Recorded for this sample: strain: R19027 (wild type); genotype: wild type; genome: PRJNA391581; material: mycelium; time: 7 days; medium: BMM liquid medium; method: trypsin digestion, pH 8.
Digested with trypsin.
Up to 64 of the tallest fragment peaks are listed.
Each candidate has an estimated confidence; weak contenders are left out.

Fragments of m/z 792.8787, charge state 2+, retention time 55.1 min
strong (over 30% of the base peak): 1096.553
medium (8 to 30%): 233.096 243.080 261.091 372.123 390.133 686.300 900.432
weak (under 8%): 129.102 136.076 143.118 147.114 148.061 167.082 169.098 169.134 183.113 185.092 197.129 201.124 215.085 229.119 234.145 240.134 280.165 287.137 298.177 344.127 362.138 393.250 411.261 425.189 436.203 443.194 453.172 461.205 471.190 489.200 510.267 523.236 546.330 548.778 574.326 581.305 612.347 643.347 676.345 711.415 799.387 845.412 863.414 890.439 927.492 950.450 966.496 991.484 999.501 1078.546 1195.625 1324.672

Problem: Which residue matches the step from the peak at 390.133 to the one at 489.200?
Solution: Subtraction gives 99.067, which matches the residue mass of valine (V) (99.068).

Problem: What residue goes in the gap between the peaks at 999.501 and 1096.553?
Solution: The separation is 97.052, consistent with proline (P) at residue mass 97.053.

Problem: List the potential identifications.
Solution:
#1 EMEVPVTIYSSDSK [very high, 99%]

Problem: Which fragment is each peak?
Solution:
m/z 129.102: y(1)-H2O
m/z 136.076: imm. Y
m/z 147.114: y(1)
m/z 169.134: int(VP-CO)
m/z 183.113: int(VT-H2O)
m/z 197.129: int(VP)
m/z 201.124: int(VT)
m/z 229.119: int(EV)
m/z 233.096: a(2)
m/z 234.145: y(2)
m/z 243.080: b(2)-H2O
m/z 261.091: b(2)
m/z 280.165: int(PVT-H2O)
m/z 298.177: int(PVT)
m/z 362.138: a(3)
m/z 372.123: b(3)-H2O
m/z 390.133: b(3)
m/z 411.261: int(PVTI)
m/z 436.203: y(4)
m/z 461.205: a(4)
m/z 471.190: b(4)-H2O
m/z 489.200: b(4)
m/z 523.236: y(5)
m/z 548.778: y(10) 2+
m/z 574.326: int(PVTIY)
m/z 686.300: y(6)
m/z 799.387: y(7)
m/z 900.432: y(8)
m/z 999.501: y(9)
m/z 1078.546: y(10)-H2O
m/z 1096.553: y(10)
m/z 1195.625: y(11)
m/z 1324.672: y(12)

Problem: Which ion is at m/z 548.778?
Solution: Identity of m/z 548.778: y(10) 2+ - the last 10 residues (PVTIYSSDSK), charge 2+.

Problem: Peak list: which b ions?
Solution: b2, b3 and b4.

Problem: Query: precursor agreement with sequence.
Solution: +2.5 ppm, based on a calculated m/z of 792.8767.